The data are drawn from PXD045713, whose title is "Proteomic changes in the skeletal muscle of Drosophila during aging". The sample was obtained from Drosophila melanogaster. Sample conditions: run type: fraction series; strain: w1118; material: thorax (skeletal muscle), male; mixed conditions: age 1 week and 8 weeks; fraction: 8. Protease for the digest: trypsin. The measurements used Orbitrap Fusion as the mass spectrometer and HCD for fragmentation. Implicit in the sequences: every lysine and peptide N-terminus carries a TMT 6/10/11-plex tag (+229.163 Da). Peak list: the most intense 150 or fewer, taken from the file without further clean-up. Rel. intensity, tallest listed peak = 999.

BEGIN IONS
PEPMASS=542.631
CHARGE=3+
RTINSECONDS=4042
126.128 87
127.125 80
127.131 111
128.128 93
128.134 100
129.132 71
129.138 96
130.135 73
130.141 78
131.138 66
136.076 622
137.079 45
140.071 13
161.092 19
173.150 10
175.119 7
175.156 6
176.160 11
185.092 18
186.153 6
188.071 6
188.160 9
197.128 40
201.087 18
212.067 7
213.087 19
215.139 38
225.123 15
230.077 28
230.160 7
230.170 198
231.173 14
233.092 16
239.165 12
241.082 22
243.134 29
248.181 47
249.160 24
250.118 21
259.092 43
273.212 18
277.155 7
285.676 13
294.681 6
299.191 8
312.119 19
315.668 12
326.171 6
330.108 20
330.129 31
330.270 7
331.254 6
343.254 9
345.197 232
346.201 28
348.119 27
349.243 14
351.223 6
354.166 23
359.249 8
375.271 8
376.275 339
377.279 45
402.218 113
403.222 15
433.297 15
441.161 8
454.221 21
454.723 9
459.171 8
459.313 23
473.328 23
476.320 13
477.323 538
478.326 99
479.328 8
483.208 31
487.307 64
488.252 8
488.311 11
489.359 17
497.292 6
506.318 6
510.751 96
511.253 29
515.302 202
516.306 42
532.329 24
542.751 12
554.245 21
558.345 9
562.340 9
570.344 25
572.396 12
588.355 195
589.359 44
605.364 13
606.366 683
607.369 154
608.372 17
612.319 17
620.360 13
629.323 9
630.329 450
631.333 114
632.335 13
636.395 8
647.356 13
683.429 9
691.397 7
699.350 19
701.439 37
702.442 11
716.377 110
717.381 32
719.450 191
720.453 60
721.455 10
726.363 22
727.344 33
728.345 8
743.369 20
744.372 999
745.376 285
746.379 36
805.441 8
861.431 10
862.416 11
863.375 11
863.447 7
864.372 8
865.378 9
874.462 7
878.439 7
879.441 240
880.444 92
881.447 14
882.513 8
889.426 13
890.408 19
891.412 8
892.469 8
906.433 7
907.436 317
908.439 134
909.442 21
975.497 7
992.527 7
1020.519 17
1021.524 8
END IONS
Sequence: DGLDNYLETK
Probability correct: 99%
Modifications: only the fixed ones
Molecular formula: C66[13C]8H118N14[15N]2O24
Monoisotopic mass: 1624.8714 Da
Intensity explained: 87%
Bond coverage: 9 of 9
Measured neutral mass: 1624.871 Da
Order taken from the database: none
Assigned peaks: 126.13 = tag reporter; 127.13 = tag reporter; 127.13 = tag reporter; 128.13 = tag reporter; 128.13 = tag reporter; 129.13 = tag reporter; 129.14 = tag reporter; 130.14 = tag reporter; 130.14 = tag reporter; 131.14 = tag reporter; 136.08 = Y immonium; 137.08 = Y immonium 13C; 215.14 = internal-LE-28; 225.12 = internal-LE-18; 230.08 = internal-DN; 230.16 = y2-18^2; 230.17 = tag ion; 231.17 = tag ion 13C; 239.17 = y2^2; 243.13 = internal-LE; 249.16 = internal-YL-28; 277.16 = internal-YL; 294.68 = y3-18^2; 345.20 = b1; 346.20 = b1 13C; 351.22 = y4-18^2; 359.25 = y1-17; 376.28 = y1; 377.28 = y1 13C; 402.22 = b2; 403.22 = b2 13C; 459.31 = y2-18; 477.32 = y2; 478.33 = y2 13C; 479.33 = y2 13C2; 487.31 = a3; 488.31 = a3 13C; 497.29 = b3-18; 515.30 = b3; 516.31 = b3 13C; 588.36 = y3-18; 589.36 = y3-18 13C; 606.37 = y3; 607.37 = y3 13C; 608.37 = y3 13C2; 612.32 = b4-18; 630.33 = b4; 631.33 = b4 13C; 632.34 = b4 13C2; 701.44 = y4-18; 702.44 = y4-18 13C; 716.38 = a5; 717.38 = a5 13C; 719.45 = y4; 720.45 = y4 13C; 721.46 = y4 13C2; 726.36 = b5-18; 727.34 = b5-17; 728.35 = b5-17 13C; 744.37 = b5; 745.38 = b5 13C; 746.38 = b5 13C2; 879.44 = a6; 880.44 = a6 13C; 881.45 = a6 13C2; 882.51 = y5; 889.43 = b6-18; 890.41 = b6-17; 891.41 = b6-17 13C; 907.44 = b6; 908.44 = b6 13C; 909.44 = b6 13C2; 992.53 = a7; 1020.52 = b7; 1021.52 = b7 13C